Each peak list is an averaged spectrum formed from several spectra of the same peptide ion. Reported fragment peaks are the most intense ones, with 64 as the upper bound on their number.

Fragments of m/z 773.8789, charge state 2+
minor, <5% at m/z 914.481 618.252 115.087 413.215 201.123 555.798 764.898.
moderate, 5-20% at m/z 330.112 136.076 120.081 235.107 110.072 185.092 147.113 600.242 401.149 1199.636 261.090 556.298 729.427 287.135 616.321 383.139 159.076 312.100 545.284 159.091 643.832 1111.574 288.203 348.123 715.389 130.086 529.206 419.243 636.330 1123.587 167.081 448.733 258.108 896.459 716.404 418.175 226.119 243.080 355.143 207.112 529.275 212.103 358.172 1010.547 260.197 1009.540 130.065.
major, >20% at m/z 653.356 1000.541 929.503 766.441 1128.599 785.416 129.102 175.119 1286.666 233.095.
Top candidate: EMSAQAYLPHMLR - very high
Mods: none | Calculated mass: 1545.7432 Da | Bond coverage: 11 of 12 | From protein: 3-dehydroquinate synthase (aroB, P07639) | Organism: Escherichia coli | Stretches of unproven order: E1-M2
What each peak is: 653.356 y5+; 1000.541 y8+; 929.503 y7+; 766.441 y6+; 1128.599 y9+; 175.119 y1+; 1286.666 y11+; 233.095 a2+; 330.112 b3-H2O+; 136.076 imm Y; 235.107 int AY; 110.072 imm H; 600.242 b6-H2O+; 401.149 b4-H2O+; 1199.636 y10+; 261.090 b2+; 556.298 y4+; 287.135 int SAQ; 159.076 int SA; 643.832 y11++; 1111.574 y9-NH3+; 288.203 y2+; 348.123 b3+; 529.206 b5-H2O+; 419.243 y3+; 636.330 y5-NH3+; 418.175 int MSAQ; 243.080 b2-H2O+; 207.112 int AY-CO; 358.172 int SAQA; 618.252 b6+

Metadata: Taxonomy: Escherichia coli. The peptide ions were fragmented by HCD.